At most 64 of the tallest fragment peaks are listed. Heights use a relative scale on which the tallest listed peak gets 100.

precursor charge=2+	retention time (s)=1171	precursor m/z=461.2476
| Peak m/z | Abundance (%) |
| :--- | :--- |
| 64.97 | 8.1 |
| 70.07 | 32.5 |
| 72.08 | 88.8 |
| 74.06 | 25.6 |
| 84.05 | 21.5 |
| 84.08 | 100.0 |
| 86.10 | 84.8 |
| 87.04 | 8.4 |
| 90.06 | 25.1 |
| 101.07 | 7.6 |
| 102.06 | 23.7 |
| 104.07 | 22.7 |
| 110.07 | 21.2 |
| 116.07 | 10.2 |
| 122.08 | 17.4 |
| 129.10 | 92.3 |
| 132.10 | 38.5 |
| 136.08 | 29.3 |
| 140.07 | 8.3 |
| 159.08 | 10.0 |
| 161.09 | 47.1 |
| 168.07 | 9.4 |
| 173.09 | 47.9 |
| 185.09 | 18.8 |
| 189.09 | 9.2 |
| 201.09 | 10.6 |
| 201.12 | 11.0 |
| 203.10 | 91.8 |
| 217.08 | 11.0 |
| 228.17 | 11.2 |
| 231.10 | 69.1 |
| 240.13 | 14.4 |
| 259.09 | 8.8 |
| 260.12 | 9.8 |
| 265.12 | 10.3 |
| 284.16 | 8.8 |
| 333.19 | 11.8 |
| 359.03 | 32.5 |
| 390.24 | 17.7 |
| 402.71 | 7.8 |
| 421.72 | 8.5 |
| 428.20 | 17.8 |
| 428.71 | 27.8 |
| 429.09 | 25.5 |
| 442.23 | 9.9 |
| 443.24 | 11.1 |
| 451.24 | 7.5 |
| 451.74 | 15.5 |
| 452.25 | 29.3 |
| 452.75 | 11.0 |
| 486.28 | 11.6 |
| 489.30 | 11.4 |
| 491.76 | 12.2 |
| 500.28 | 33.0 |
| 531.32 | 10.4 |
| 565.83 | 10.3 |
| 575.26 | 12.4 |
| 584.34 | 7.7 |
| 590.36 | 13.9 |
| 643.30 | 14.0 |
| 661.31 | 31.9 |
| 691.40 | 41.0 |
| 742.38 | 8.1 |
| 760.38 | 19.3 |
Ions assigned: 84.08 = imm K-17, 203.10 = a2, 72.08 = imm V, 231.10 = b2, 161.09 = y2, 691.40 = y7, 452.25 = p-18(2+), 74.06 = a1, 90.06 = y1, 102.06 = imm E, 84.05 = imm E-18, 390.24 = y4, 590.36 = y6, 489.30 = y5
Candidate: TETTVKTAA
Certainty: 0.99
Modifications: none; Molecular formula: C38H68N10O16; Monoisotopic mass: 920.4815 Da; Precursor error: -0.9 ppm; Bonds covered: 6 of 8; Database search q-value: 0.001; Source protein: Tapasin-related protein (TAPBPL, Q9BX59); Position in protein: 132-140; Protein's organism: Homo sapiens; Order taken from the database: T1-E2, K6-T7

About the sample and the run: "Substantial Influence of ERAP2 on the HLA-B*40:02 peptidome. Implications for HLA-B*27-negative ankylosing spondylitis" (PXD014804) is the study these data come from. Species sampled: Homo sapiens. HLA class I peptides immunopurified from 1x10^9 cells with W6/32 antibody, eluted with 1% TFA, 5 kDa filtered; Reprosil C18-Aqua capillary column, 180 min 7-40% acetonitrile gradient, Q Exactive Plus data-dependent MS/MS. The sample: strain: HMy2.C1R transfected with HLA-B*40:02; material: B lymphoblastoid cells; extract: HLA class I-bound peptides (W6/32 immunoaffinity, acid elution). The spectra come from peptides that were not subjected to protease digestion. The fragments were produced by HCD.